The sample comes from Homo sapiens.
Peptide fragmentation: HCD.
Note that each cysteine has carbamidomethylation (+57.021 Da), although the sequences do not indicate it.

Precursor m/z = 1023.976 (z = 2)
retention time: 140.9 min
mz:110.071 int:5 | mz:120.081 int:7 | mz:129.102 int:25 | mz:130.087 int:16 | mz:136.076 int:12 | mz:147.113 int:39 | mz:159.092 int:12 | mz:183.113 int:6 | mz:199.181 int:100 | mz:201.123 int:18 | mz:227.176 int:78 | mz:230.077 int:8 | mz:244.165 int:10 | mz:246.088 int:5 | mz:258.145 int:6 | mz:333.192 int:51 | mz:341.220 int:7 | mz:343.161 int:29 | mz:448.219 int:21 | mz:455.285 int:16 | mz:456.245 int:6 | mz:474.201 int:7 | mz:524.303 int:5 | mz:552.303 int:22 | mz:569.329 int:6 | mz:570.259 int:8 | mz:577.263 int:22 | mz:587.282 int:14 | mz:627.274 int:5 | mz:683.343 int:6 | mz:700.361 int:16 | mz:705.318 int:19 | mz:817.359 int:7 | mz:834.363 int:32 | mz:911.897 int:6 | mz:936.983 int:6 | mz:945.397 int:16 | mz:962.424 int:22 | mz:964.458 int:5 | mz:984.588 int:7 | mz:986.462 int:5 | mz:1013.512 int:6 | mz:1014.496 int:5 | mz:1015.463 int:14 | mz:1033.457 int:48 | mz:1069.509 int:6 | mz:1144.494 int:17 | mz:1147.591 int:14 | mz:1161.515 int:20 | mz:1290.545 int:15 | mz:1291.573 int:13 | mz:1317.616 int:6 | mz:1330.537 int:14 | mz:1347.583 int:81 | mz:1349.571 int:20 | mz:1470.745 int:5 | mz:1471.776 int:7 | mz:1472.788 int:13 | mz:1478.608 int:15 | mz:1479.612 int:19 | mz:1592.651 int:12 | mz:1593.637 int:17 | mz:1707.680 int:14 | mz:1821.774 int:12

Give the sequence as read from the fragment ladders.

The precursor, m/z 1023.976 with charge state 2+, has neutral mass 2045.937 Da.

y series, read from the C-terminus, beginning at water plus a proton (19.018):
y1 147.113: +128.095 = K
y2 333.192: +186.079 = W
y3 448.219: +115.027 = D
y4 577.263: +129.044 = E
y5 705.318: +128.055 = Q
y6 834.363: +129.045 = E
y7 962.424: +128.061 = Q
y8 1033.457: +71.033 = A
y9 1161.515: +128.058 = Q
y10 1290.545: +129.030 = E
y11 1347.583: +57.038 = G
y12 1478.608: +131.025 = M
y13 1592.651: +114.043 = N
y14 1707.680: +115.029 = D
What remains between the final y ion and the whole peptide (MH+)? 339.26 = an open gap

b series read N-terminus first; origin at a proton (1.007):
b2 227.176: +226.169 = a gap consistent with L/I + L/I
b4 455.285: +228.109 = possibly D + L/I, or E + V, or M + P (order not shown)
b5 569.329: +114.044 = N
b6 700.361: +131.032 = M
b(n) 1014.496: +314.135 = possibly Q + W (order not shown)

Joining the ladders at b 227.176 and y 1707.680: 113.10 = L/I

These steps get as far as <226.169>LDNMGEQAQEQEDWK, leaving the gaps open. I and L are not distinguished.

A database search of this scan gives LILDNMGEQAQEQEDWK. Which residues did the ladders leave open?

Gap 226.169 -> LI (226.168)
Total: 2045.936 Da calculated, 2045.937 Da from the precursor.

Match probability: 0.99
Assignments: 147.113 [y1] | 333.192 [y2] | 448.219 [y3] | 577.263 [y4] | 705.318 [y5] | 834.363 [y6] | 962.424 [y7] | 1033.457 [y8] | 1161.515 [y9] | 1290.545 [y10] | 1347.583 [y11] | 1478.608 [y12] | 1592.651 [y13] | 1707.680 [y14] | 227.176 [b2] | 455.285 [b4] | 569.329 [b5] | 700.361 [b6] | 1014.496 [b9] | 129.102 [y1-H2O] | 130.087 [y1-NH3] | 945.397 [y7-NH3] | 1144.494 [y9-NH3] | 1330.537 [y11-NH3] | 552.303 [b5-NH3] | 683.343 [b6-NH3] | 199.181 [a2] | 1015.463 [prec-NH3^2] | 230.077 [DN internal] | 246.088 [NM internal] | 343.161 [LDN internal] | 456.245 [ILDN internal] | 474.201 [LDNM internal] | 159.092 [immonium W] | 1479.612 [y12+i]